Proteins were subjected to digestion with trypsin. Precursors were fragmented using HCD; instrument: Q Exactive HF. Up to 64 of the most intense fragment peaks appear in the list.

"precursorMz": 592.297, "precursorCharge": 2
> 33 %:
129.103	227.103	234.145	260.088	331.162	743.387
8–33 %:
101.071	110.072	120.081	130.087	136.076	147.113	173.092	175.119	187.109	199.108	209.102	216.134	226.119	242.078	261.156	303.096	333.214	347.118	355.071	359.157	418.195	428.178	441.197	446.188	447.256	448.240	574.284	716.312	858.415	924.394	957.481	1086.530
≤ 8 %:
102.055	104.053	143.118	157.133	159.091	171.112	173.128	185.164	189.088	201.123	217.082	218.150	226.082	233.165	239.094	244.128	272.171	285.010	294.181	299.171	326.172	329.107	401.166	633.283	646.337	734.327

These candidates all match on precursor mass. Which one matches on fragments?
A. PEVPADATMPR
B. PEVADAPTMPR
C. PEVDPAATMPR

The answer is C. Matched ions (b and y): 7 for A, 7 for B and 10 for C.

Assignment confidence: 0.99
Peaks accounted for:
- 102.055: imm. E
- 104.053: imm. M
- 175.119: y1
- 199.108: a2
- 226.119: int AAT-H2O
- 227.103: b2
- 244.128: int AAT
- 272.171: y2
- 326.172: b3
- 441.197: b4
- 646.337: y6
- 743.387: y7
- 858.415: y8
- 957.481: y9
- 1086.530: y10